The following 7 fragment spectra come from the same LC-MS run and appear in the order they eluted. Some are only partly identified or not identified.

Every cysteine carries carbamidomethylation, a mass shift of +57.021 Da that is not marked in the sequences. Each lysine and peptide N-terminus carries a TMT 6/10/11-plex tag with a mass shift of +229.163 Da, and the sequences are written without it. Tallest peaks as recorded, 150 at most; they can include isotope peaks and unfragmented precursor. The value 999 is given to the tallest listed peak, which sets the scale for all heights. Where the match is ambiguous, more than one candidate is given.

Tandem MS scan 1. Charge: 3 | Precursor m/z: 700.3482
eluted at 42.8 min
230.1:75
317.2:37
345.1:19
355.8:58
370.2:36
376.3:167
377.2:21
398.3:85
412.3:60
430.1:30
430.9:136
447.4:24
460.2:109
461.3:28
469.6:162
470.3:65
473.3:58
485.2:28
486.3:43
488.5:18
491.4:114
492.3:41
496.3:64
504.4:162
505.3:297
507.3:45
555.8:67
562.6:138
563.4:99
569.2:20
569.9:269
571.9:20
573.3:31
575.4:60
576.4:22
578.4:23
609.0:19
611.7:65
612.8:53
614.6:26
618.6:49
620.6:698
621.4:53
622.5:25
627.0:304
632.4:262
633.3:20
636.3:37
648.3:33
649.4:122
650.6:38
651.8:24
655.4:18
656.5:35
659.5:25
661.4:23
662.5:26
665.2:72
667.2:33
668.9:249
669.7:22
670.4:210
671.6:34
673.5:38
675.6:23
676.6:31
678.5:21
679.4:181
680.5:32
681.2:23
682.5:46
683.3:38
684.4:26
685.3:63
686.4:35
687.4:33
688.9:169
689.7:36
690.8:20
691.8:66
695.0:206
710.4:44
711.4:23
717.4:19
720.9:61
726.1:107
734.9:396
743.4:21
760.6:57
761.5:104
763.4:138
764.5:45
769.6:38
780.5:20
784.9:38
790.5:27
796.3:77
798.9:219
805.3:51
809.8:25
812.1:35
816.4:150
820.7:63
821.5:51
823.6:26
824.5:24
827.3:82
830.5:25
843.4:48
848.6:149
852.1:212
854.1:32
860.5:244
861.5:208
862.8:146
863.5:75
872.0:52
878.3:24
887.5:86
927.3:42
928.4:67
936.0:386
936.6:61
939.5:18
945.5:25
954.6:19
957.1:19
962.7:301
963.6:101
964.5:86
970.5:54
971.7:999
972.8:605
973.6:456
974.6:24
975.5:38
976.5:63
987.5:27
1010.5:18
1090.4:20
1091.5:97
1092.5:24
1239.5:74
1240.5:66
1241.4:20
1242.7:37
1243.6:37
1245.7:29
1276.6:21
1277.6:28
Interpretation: N[Deamidated]DIHLDADDPNSADK
Chance of being right: 95%
Annotation: 376.3 = y1+, 491.4 = y2+, 649.4 = y4+, 763.4 = y5+, 860.5 = y6+, 430.9 = y6++, 975.5 = y7+, 1090.4 = y8+, 1276.6 = y10+, 345.1 = b1+, 460.2 = b2+, 573.3 = b3+, 710.4 = b4+, 823.6 = b5+, 505.3 = b7++, 1239.5 = b9+, 620.6 = b9++, 668.9 = b10++, 726.1 = b11++, 862.8 = b14++, 632.4 = y4-NH3+, 562.6 = y3+ or b8++, 377.2 = y1+ iso1, 461.3 = b2+ iso1, 492.3 = y2+ iso1, 633.3 = y4-NH3+ iso1, 650.6 = y4+ iso1, 711.4 = b4+ iso1, 764.5 = y5+ iso1, 1240.5 = b9+ iso1

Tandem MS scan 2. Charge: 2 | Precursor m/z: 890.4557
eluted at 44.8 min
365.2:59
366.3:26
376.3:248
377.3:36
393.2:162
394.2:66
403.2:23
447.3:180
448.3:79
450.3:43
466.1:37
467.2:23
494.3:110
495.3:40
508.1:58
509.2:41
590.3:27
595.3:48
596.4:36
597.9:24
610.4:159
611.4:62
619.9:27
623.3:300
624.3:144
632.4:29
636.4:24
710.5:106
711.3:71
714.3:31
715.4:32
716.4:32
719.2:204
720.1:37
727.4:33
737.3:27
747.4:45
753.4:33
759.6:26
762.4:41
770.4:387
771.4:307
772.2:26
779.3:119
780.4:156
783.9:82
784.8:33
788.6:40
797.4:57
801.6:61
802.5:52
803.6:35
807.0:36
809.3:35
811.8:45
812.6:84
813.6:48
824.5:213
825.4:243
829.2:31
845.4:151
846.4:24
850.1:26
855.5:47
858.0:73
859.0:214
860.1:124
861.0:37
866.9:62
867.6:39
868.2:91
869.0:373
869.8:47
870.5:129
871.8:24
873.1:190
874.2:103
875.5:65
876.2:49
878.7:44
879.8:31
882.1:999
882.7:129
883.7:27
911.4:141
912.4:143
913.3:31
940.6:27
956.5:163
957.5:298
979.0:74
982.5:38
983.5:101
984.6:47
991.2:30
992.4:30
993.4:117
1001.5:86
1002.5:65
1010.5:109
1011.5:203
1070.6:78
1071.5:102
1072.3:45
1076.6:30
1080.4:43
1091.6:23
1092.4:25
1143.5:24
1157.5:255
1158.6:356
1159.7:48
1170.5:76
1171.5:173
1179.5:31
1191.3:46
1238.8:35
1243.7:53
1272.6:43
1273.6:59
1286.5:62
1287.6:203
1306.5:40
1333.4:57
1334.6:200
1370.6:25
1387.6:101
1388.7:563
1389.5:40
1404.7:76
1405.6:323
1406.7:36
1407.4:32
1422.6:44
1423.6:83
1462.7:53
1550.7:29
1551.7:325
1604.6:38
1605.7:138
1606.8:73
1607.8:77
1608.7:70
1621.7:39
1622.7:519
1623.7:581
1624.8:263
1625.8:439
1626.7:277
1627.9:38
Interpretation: YTQ[Deamidated]SNSVCYAK
Chance of being right: 95%
Annotation: 376.3 = y1+, 447.3 = y2+, 610.4 = y3+, 770.4 = y4+, 956.5 = y6+, 1070.6 = y7+, 1157.5 = y8+, 1286.5 = y9+, 1387.6 = y10+, 393.2 = b1+, 494.3 = b2+, 623.3 = b3+, 710.5 = b4+, 824.5 = b5+, 911.4 = b6+, 1010.5 = b7+, 1170.5 = b8+, 1404.7 = b10+, 753.4 = y4-NH3+, 1370.6 = y10-NH3+, 993.4 = b7-NH3+, 365.2 = a1+, 595.3 = a3+, 377.3 = y1+ iso1, 495.3 = b2+ iso1, 611.4 = y3+ iso1, 624.3 = b3+ iso1

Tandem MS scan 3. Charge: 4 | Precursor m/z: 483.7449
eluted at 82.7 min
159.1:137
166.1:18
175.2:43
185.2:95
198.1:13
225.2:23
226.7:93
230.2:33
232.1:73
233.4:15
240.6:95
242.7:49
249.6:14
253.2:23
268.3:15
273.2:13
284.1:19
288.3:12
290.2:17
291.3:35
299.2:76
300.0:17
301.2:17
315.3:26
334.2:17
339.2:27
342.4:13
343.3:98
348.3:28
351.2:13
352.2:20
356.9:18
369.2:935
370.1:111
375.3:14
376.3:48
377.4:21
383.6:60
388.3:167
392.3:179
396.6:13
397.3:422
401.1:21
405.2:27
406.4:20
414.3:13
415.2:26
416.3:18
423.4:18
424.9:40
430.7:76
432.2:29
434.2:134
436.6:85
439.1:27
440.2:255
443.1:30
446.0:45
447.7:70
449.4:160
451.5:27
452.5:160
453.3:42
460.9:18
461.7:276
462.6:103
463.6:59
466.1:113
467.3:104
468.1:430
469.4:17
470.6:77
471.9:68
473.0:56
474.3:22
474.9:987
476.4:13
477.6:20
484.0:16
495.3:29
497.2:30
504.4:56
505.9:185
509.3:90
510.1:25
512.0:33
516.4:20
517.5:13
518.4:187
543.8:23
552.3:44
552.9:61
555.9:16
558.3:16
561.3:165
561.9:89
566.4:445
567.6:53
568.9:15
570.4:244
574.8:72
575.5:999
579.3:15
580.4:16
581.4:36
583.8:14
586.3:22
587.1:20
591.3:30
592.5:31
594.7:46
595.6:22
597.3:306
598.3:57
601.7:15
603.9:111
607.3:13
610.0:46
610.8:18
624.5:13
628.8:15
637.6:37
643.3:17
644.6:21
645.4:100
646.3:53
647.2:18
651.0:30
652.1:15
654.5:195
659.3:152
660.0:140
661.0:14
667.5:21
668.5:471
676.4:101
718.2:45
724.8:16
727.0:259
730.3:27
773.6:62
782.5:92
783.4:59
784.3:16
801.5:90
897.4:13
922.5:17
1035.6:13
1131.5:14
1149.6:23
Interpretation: LHTD[Dehydrated]DELNWLDHGR
Chance of being right: 45%
Other possibilities: LHTDD[Dehydrated]ELNWLDHGR (40%)
Localization is not certain.
Annotation for the first candidate: 175.2 = y1+, 232.1 = y2+, 369.2 = y3+, 185.2 = y3++, 597.3 = y5+, 392.3 = y6++, 449.4 = y7++, 505.9 = y8++, 570.4 = y9++, 676.4 = y11++, 727.0 = y12++, 343.3 = b1+, 240.6 = b2++, 581.4 = b3+, 397.3 = b5++, 461.7 = b6++, 518.4 = b7++, 1149.6 = b8+, 575.5 = b8++, 668.5 = b9++, 782.5 = b11++, 466.1 = y4-H2O+, 440.2 = y7-H2O++, 561.3 = y9-H2O++, 509.3 = b7-H2O++, 566.4 = b8-H2O++, 659.3 = b9-H2O++, 315.3 = a1+, 159.1 = Imm-W, 370.1 = y3+ iso1, 598.3 = y5+ iso1

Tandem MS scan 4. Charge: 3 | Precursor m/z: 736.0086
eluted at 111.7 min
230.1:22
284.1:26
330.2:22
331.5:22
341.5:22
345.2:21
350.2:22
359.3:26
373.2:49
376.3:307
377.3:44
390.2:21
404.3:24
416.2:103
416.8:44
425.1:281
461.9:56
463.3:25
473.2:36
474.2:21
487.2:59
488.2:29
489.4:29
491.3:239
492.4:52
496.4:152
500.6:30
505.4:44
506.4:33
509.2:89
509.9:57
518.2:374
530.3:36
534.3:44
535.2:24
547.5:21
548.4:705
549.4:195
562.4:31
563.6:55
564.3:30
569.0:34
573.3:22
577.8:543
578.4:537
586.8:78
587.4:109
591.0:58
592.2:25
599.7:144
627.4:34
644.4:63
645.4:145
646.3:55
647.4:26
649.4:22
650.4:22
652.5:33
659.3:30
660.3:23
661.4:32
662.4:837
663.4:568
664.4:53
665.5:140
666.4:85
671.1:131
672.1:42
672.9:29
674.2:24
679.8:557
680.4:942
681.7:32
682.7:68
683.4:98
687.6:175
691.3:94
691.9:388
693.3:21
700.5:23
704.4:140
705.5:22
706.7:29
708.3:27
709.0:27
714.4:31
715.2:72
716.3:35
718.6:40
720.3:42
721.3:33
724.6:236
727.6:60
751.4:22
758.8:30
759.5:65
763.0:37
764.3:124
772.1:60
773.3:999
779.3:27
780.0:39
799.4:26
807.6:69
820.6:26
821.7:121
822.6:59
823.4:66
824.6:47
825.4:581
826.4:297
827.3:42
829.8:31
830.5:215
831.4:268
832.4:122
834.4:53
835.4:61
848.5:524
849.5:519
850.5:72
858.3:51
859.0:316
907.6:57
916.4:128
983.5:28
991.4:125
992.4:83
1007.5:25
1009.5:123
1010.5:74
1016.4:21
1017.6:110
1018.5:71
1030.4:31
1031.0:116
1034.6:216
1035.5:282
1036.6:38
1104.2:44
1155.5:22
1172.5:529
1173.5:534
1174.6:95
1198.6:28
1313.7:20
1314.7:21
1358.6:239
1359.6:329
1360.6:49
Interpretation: CSTSCPSYWWNGDK
Chance of being right: 99%
Annotation: 376.3 = y1+, 491.3 = y2+, 548.4 = y3+, 662.4 = y4+, 848.5 = y5+, 1034.6 = y6+, 599.7 = y7++, 691.3 = y9++, 390.2 = b1+, 665.5 = b4+, 825.4 = b5+, 1009.5 = b7+, 1172.5 = b8+, 1358.6 = b9+, 679.8 = b9++, 773.3 = b10++, 644.4 = y4-H2O+, 645.4 = y4-NH3+, 831.4 = y5-NH3+, 1017.6 = y6-NH3+, 991.4 = b7-H2O+, 496.4 = b7-H2O++, 577.8 = b8-H2O++, 671.1 = b9-H2O++, 377.3 = y1+ iso1, 492.4 = y2+ iso1, 549.4 = y3+ iso1, 646.3 = y4-NH3+ iso1, 826.4 = b5+ iso1, 832.4 = y5-NH3+ iso1, 992.4 = b7-H2O+ iso1, 1010.5 = b7+ iso1, 1018.5 = y6-NH3+ iso1

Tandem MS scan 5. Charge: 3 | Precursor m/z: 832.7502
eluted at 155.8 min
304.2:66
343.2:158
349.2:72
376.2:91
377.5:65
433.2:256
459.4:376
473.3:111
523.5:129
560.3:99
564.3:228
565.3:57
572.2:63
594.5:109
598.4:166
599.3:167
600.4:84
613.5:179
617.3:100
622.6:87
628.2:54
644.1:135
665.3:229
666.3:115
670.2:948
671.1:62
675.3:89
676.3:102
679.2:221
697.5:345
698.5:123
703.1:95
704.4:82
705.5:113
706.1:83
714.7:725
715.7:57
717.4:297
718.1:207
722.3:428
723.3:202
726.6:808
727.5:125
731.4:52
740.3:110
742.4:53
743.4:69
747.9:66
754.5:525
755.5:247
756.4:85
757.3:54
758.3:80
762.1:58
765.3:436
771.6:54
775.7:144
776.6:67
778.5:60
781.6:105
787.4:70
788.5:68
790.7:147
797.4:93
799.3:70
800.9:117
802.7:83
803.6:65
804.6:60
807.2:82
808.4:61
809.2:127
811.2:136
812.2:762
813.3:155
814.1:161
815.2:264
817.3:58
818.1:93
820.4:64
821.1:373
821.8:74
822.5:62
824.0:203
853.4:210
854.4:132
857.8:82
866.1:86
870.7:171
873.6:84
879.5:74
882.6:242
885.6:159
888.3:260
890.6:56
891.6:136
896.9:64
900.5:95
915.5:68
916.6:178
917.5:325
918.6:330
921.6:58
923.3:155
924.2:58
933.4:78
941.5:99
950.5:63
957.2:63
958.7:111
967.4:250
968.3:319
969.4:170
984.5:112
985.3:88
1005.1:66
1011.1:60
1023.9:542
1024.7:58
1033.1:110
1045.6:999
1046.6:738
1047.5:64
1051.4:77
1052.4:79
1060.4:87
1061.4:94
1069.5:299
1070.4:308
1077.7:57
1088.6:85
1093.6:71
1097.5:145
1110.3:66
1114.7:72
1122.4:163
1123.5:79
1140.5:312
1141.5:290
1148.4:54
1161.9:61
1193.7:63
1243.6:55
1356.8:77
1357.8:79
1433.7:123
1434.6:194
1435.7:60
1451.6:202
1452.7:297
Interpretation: IPSAVGYQPTLATDMGTMQ[Deamidated]ER
Chance of being right: 95%
Annotation: 304.2 = y2+, 433.2 = y3+, 564.3 = y4+, 665.3 = y5+, 722.3 = y6+, 853.4 = y7+, 968.3 = y8+, 1069.5 = y9+, 1140.5 = y10+, 1451.6 = y13+, 726.6 = y13++, 790.7 = y14++, 900.5 = y16++, 1077.7 = y20++, 343.2 = b1+, 598.4 = b4+, 697.5 = b5+, 754.5 = b6+, 917.5 = b7+, 459.4 = b7++, 1045.6 = b8+, 622.6 = b10++, 1356.8 = b11+, 679.2 = b11++, 714.7 = b12++, 765.3 = b13++, 822.5 = b14++, 888.3 = b15++, 916.6 = b16++, 1051.4 = y9-H2O+, 1052.4 = y9-NH3+, 613.5 = b10-H2O++, 670.2 = b11-H2O++, 1114.7 = a9+, 565.3 = y4+ iso1, 666.3 = y5+ iso1, 698.5 = b5+ iso1, 723.3 = y6+ iso1, 755.5 = b6+ iso1, 854.4 = y7+ iso1, 969.4 = y8+ iso1, 1046.6 = b8+ iso1, 1357.8 = b11+ iso1

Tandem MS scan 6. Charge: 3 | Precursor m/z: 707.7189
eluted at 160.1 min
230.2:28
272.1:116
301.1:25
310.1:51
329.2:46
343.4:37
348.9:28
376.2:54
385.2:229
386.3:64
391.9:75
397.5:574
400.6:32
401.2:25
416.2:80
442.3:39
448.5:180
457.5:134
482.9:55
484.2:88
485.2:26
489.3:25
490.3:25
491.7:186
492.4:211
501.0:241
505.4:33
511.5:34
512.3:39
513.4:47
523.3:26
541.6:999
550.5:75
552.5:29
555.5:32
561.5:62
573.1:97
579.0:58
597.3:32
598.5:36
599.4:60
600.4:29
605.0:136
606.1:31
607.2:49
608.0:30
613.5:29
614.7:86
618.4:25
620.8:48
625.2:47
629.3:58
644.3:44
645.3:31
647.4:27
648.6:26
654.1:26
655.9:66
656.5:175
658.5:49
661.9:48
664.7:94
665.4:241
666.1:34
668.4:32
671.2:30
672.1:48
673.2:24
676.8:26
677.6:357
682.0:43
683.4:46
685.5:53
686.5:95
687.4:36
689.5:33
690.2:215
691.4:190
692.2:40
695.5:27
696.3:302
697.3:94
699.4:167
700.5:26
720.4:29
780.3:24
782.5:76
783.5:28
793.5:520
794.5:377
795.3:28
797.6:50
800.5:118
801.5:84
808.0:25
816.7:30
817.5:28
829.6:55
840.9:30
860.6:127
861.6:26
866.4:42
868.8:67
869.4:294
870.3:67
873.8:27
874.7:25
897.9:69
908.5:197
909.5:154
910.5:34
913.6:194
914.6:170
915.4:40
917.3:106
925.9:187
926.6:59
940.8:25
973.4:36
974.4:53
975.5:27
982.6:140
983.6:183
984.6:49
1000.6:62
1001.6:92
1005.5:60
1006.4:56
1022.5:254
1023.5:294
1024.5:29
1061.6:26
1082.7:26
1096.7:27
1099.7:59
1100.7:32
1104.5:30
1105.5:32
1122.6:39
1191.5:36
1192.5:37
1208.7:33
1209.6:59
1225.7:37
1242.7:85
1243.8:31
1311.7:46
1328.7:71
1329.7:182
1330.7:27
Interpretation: VLAGETLSVNDPPDVLD[Dehydrated]R
Chance of being right: 90%
Annotation: 272.1 = y2+, 385.2 = y3+, 484.2 = y4+, 599.4 = y5+, 696.3 = y6+, 793.5 = y7+, 397.5 = y7++, 908.5 = y8+, 1022.5 = y9+, 1208.7 = y11+, 605.0 = y11++, 329.2 = b1+, 442.3 = b2+, 513.4 = b3+, 699.4 = b5+, 800.5 = b6+, 913.6 = b7+, 457.5 = b7++, 1000.6 = b8+, 501.0 = b8++, 1099.7 = b9+, 1328.7 = b11+, 664.7 = b11++, 869.4 = b15++, 925.9 = b16++, 782.5 = b6-H2O+, 982.6 = b8-H2O+, 541.6 = b9-H2O++, 386.3 = y3+ iso1, 485.2 = y4+ iso1, 600.4 = y5+ iso1, 697.3 = y6+ iso1, 700.5 = b5+ iso1, 783.5 = b6-H2O+ iso1, 1100.7 = b9+ iso1

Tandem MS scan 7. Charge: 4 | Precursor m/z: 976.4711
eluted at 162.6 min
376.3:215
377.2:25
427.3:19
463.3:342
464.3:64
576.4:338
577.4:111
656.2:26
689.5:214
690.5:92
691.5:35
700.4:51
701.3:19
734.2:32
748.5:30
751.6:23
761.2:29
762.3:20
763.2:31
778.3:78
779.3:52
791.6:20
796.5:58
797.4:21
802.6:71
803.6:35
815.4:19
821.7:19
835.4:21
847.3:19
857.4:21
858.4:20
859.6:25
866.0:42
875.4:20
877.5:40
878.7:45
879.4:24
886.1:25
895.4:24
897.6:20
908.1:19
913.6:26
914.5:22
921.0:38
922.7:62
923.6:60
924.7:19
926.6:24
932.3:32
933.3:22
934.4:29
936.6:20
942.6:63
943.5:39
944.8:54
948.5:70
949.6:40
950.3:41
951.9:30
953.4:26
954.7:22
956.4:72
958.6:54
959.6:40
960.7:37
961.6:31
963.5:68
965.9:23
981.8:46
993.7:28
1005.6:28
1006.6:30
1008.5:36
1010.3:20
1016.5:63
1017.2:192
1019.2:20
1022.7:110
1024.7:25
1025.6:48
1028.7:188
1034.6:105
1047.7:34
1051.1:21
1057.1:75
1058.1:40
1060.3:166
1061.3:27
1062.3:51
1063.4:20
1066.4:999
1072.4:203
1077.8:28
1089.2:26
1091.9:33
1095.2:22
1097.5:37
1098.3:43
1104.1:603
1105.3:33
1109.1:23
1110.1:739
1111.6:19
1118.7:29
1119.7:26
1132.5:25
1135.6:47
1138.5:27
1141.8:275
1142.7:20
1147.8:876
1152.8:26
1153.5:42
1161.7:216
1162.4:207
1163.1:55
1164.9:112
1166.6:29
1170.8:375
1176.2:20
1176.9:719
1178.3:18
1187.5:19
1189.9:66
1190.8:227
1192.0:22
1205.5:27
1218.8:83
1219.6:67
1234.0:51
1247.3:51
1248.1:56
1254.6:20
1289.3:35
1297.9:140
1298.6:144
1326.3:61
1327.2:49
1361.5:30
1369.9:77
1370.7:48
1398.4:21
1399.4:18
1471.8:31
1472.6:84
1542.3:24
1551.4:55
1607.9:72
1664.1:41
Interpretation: ECENCDCLQGFQLTHSLGGGTGSGM[Oxidation]GTLLISK as its M+1 isotope
Chance of being right: 50%
Other possibilities: ECEN[Deamidated]CDCLQGFQLTHSLGGGTGSGM[Oxidation]GTLLISK (35%)
Either deamidation, or the instrument picked a heavier isotope.
Annotation for the first candidate: 376.3 = y1+, 463.3 = y2+, 576.4 = y3+, 689.5 = y4+, 802.6 = y5+, 1164.9 = y9+, 1066.4 = y20++, 1161.7 = b17++, 1218.8 = b19++, 1297.9 = b21++, 377.2 = y1+ iso1, 464.3 = y2+ iso1, 577.4 = y3+ iso1, 690.5 = y4+ iso1, 803.6 = y5+ iso1

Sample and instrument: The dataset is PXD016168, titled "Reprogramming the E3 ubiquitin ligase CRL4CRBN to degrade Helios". The sample analysed here came from Homo sapiens. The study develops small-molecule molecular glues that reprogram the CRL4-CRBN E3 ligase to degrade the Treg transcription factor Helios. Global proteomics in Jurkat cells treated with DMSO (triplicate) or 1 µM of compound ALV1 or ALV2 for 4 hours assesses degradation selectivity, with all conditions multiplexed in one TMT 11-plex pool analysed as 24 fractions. Digestion was done with trypsin. Instrument used: Orbitrap Fusion Lumos. Fragmentation used: CID. Low-resolution MS/MS; allow 0.5 m/z on fragment masses.